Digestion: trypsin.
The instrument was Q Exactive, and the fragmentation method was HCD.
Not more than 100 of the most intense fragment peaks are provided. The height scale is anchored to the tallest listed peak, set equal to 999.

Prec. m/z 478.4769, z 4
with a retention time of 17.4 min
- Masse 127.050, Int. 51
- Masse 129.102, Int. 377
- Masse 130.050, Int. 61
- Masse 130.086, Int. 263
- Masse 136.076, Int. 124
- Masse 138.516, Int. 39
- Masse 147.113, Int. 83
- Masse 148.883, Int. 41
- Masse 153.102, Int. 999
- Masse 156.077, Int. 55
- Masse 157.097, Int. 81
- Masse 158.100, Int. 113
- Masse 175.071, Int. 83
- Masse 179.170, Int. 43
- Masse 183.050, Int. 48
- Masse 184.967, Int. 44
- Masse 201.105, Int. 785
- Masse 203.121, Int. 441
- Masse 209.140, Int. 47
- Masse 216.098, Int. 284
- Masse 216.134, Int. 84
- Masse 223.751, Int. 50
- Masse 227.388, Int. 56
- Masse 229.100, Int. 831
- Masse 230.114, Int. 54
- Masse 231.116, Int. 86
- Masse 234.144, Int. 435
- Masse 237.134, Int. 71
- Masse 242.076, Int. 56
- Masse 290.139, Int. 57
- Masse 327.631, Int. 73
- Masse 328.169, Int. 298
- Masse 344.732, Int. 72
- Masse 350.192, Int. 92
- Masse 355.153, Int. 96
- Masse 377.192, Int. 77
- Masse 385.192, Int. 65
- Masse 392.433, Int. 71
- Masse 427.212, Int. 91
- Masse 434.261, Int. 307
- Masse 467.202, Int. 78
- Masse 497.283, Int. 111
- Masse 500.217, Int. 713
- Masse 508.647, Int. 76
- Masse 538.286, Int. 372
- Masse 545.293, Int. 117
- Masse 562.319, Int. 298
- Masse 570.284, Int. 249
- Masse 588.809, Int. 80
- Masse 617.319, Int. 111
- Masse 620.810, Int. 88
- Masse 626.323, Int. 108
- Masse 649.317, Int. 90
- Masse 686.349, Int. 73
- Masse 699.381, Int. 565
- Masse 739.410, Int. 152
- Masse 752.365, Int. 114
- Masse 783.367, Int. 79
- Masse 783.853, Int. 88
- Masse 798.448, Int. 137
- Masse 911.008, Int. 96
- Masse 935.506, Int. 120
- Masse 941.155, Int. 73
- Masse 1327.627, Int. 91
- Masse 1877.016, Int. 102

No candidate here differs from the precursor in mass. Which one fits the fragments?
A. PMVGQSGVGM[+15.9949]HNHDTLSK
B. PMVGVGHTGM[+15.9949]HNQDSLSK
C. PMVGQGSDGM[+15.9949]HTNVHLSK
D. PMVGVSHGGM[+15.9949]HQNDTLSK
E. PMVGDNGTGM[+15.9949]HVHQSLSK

PMVGDNGTGM[+15.9949]HVHQSLSK, candidate E. b and y ions with a match: 5 for A, 6 for B, 8 for C, 5 for D and 15 for E.

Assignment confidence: confident
Peak labels: y1 +K = 147.113, y2 +S = 234.144, y4 +SL = 434.261, y5 +Q = 562.319, y6 +H = 699.381, y6^2+ = 350.192, y7 +V = 798.448, y8 +H = 935.506, y10^2+ +GM[+15.9949] = 570.284, y11^2+ +T = 620.810, y12^2+ +G = 649.317, b2 +PM = 229.100, b3 +V = 328.169, b4 +G = 385.192, b5 +D = 500.217, y1-H2O = 129.102, y1-NH3 = 130.086, y2-H2O = 216.134, y5-NH3 = 545.293, y10-CH4SO^2+ = 538.286, y11-CH4SO^2+ = 588.809, y12-CH4SO^2+ = 617.319, y15-H2O^2+ = 783.367, y15-NH3^2+ = 783.853, a2 = 201.105, internal-VG = 157.097, internal-MV-CO = 203.121, internal-HV-CO = 209.140, internal-QS = 216.098, internal-MV = 231.116, internal-HV = 237.134